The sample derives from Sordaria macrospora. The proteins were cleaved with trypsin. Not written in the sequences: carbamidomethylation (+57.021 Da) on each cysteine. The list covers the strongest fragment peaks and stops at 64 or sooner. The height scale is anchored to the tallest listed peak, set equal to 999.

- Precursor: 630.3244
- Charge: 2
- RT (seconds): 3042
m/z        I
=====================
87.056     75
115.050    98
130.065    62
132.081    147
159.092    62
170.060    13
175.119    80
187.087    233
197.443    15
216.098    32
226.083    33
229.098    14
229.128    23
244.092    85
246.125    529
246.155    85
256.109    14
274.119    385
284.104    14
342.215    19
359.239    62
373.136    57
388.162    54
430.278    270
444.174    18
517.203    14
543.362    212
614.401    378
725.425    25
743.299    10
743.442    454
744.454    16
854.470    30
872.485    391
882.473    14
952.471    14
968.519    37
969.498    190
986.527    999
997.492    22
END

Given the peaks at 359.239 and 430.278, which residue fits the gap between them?
Observed difference: 71.039. Matching residue: alanine (A). Residue mass: 71.037.

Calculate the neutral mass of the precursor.
1258.634 Da = 2 × (m/z − 1.00728).

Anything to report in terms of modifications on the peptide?
No, there is none to report.

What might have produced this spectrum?
* SWNEEAIALAR (99%)

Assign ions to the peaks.
175.119 -> y1 +R, 246.155 -> y2 +A, 359.239 -> y3 +L, 430.278 -> y4 +A, 543.362 -> y5 +I, 614.401 -> y6 +A, 743.442 -> y7 +E, 872.485 -> y8 +E, 986.527 -> y9 +N, 274.119 -> b2 +SW, 388.162 -> b3 +N, 517.203 -> b4 +E, 229.128 -> y2-NH3, 342.215 -> y3-NH3, 725.425 -> y7-H2O, 854.470 -> y8-H2O, 968.519 -> y9-H2O, 969.498 -> y9-NH3, 256.109 -> b2-H2O, 246.125 -> a2, 216.098 -> int(NE-CO), 226.083 -> int(NE-H2O), 244.092 -> int(NE), 373.136 -> int(NEE), 444.174 -> int(NEEA), 87.056 -> imm N, 159.092 -> imm W

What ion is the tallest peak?
The m/z 986.527 peak is y9, meaning the last 9 residues (NEEAIALAR), charge 1+.